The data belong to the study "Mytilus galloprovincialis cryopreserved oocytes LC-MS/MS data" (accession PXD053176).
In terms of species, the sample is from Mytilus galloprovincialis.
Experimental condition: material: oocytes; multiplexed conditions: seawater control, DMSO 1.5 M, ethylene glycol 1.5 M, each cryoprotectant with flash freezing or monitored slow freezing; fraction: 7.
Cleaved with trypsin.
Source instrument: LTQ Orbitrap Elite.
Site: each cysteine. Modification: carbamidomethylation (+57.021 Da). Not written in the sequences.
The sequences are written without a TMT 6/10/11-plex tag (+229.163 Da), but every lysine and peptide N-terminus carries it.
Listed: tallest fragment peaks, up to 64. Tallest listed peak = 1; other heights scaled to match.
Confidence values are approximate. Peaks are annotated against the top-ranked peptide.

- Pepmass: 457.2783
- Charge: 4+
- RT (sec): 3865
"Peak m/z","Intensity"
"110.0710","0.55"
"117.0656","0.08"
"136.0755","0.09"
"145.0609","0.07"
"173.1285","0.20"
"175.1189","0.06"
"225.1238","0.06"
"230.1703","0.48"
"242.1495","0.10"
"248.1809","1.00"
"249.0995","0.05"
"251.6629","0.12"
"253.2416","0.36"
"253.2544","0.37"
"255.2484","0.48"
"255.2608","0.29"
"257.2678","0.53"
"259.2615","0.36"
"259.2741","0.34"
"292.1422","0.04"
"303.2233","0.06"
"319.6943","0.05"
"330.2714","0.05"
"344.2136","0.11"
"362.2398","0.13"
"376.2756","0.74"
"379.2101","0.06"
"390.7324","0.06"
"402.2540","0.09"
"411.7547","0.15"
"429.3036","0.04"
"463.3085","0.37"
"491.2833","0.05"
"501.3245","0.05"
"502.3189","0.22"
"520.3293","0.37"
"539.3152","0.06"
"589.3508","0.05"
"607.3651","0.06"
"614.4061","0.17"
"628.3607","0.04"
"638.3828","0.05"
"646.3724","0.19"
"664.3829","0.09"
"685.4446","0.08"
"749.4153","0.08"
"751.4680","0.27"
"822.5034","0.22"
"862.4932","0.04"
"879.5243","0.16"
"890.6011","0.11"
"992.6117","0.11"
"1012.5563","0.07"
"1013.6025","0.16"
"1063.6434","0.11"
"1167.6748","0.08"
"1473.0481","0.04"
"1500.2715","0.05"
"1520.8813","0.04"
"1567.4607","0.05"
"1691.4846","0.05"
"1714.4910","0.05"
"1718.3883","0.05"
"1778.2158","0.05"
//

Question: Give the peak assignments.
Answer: 376.2756 [y(1)] | 110.0710 [imm H] | 230.1703 [whole tag] | 520.3293 [y(3)] | 463.3085 [y(2)] | 502.3189 [y(3)-H2O] | 646.3724 [y(5)-H2O] | 879.5243 [b(6)] | 251.6629 [y(3)-H2O^2+] | 1063.6434 [b(8)] | 992.6117 [b(7)] | 664.3829 [y(5)] | 607.3651 [y(4)] | 390.7324 [b(5)^2+] | 589.3508 [y(4)-H2O] | 862.4932 [b(6)-NH3]

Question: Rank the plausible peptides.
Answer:
#1 IQHATVLAVGSGSK (confidence 0.99)

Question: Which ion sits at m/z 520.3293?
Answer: Identity of m/z 520.3293: y(3) - the last 3 residues (GSK), charge 1+.

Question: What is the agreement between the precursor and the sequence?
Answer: The calculated m/z equals 457.2780; accordingly, the error equals +0.7 ppm.

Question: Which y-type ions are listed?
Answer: y1, y2, y3, y4 and y5.